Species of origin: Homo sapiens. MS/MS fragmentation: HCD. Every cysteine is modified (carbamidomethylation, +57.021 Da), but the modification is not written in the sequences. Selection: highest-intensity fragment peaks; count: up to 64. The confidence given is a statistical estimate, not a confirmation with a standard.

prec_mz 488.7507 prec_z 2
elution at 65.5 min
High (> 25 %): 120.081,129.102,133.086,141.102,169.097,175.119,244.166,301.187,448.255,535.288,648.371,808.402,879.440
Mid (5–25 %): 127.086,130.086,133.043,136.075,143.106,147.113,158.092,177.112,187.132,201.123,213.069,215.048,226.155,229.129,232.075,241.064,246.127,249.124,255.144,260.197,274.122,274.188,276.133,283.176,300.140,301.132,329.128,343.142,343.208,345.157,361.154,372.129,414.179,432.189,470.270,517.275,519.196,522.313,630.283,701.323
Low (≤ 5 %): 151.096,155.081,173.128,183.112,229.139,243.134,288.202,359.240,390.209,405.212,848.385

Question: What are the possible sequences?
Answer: {"PACISFGPK": "99%"}

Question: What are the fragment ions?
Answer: 879.440 (y8), 141.102 (a2), 301.187 (y3), 808.402 (y7), 535.288 (y5), 120.081 (imm(F)), 169.097 (b2), 244.166 (y2), 448.255 (y4), 648.371 (y6), 129.102 (y1-18), 147.113 (y1), 329.128 (b3), 133.043 (imm(C(cam))), 130.086 (y1-17), 232.075 (int(AC)), 226.155 (y2-18), 246.127 (int(CI-28)), 361.154 (int(CIS)), 201.123 (int(IS)), 343.142 (int(CIS-18)), 301.132 (a3), 283.176 (y3-18), 432.189 (int(ACIS)), 127.086 (int(GP-28)), 517.275 (y5-18), 274.122 (int(CI)), 345.157 (int(ACI)), 173.128 (int(IS-28)), 183.112 (int(IS-18)), 155.081 (int(GP)), 405.212 (int(ISFG))

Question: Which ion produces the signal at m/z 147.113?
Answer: Peak m/z 147.113 -> y1: the last residue (K), charge 1+.